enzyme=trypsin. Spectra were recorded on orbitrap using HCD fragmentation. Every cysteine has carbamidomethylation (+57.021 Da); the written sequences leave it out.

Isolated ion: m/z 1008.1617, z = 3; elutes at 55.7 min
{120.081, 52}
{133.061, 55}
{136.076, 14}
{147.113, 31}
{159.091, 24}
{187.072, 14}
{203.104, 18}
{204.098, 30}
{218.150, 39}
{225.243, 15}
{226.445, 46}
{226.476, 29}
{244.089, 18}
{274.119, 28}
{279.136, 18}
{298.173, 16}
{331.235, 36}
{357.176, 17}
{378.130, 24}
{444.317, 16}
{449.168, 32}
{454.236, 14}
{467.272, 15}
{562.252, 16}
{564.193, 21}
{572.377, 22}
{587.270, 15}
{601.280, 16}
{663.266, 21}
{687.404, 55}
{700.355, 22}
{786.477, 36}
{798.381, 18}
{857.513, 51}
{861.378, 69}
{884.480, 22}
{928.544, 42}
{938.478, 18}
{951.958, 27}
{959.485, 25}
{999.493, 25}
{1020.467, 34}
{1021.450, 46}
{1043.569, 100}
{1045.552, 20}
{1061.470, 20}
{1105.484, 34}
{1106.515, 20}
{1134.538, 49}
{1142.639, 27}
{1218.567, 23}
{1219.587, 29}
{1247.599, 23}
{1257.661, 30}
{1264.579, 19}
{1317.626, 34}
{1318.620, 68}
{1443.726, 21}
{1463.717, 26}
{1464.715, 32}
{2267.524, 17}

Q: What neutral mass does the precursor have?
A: (m/z − 1.00728) × 3 = 3021.463 Da.

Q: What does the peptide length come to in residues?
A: 30 amino acid residues.

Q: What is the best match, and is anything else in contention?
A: TSMELGGNAPFIVFDDADVDAAVDGAILAK [secure, 99%]

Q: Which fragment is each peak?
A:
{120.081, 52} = imm(F)
{133.061, 55} = ?
{136.076, 14} = ?
{147.113, 31} = y1
{159.091, 24} = ?
{187.072, 14} = int(DA)
{203.104, 18} = ?
{204.098, 30} = ?
{218.150, 39} = y2
{225.243, 15} = ?
{226.445, 46} = ?
{226.476, 29} = ?
{244.089, 18} = ?
{274.119, 28} = ?
{279.136, 18} = ?
{298.173, 16} = ?
{331.235, 36} = y3
{357.176, 17} = int(ELGG)
{378.130, 24} = int(FDD)
{444.317, 16} = y4
{449.168, 32} = b4
{454.236, 14} = ?
{467.272, 15} = ?
{562.252, 16} = b5
{564.193, 21} = ?
{572.377, 22} = y6
{587.270, 15} = ?
{601.280, 16} = ?
{663.266, 21} = ?
{687.404, 55} = y7
{700.355, 22} = ?
{786.477, 36} = y8
{798.381, 18} = ?
{857.513, 51} = y9
{861.378, 69} = b9
{884.480, 22} = ?
{928.544, 42} = y10
{938.478, 18} = ?
{951.958, 27} = ?
{959.485, 25} = y19^2+
{999.493, 25} = ?
{1020.467, 34} = ?
{1021.450, 46} = ?
{1043.569, 100} = y11
{1045.552, 20} = ?
{1061.470, 20} = ?
{1105.484, 34} = b11
{1106.515, 20} = ?
{1134.538, 49} = ?
{1142.639, 27} = y12
{1218.567, 23} = b12
{1219.587, 29} = ?
{1247.599, 23} = ?
{1257.661, 30} = y13
{1264.579, 19} = ?
{1317.626, 34} = b13
{1318.620, 68} = ?
{1443.726, 21} = y15
{1463.717, 26} = ?
{1464.715, 32} = b14
{2267.524, 17} = ?

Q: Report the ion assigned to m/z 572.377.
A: m/z 572.377 is y6: the last 6 residues (GAILAK), charge 1+.